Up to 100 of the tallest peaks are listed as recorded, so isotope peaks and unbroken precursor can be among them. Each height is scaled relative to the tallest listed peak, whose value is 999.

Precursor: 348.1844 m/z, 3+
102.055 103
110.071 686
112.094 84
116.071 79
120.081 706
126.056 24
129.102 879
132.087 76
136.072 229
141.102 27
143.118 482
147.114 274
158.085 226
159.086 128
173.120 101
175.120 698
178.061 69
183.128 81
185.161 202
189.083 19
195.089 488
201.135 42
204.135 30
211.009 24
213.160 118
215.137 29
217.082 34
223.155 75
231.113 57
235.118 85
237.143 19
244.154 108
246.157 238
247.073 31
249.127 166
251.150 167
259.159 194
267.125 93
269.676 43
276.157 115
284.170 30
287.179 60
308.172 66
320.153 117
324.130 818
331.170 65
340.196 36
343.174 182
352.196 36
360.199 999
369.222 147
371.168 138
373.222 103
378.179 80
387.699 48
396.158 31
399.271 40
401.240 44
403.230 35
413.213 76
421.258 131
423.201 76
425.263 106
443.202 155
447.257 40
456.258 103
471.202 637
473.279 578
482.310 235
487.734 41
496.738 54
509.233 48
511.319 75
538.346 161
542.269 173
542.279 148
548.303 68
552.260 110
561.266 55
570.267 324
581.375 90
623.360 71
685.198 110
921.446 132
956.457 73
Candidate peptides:
1) GHEFVLNAR (prob. 0.99)
Modified residues: none
Molecular formula: C46H71N15O13
Monoisotopic mass: 1041.5356 Da
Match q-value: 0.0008
Observed mass: 1041.531 Da
Residues whose order the peaks leave open: G1-H2
Identified fragments:
- 102.06: imm(E)
- 110.07: imm(H)
- 120.08: imm(F)
- 175.12: y1
- 195.09: b2
- 213.16: internal-VL
- 237.14: y4++
- 246.16: y2
- 324.13: b3
- 343.17: y3-NH3
- 360.20: y3
- 443.20: a4
- 456.26: y4-NH3
- 471.20: b4
- 473.28: y4
- 542.27: a5
- 552.26: b5-H2O
- 570.27: b5

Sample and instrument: Peptides were produced with trypsin as the protease.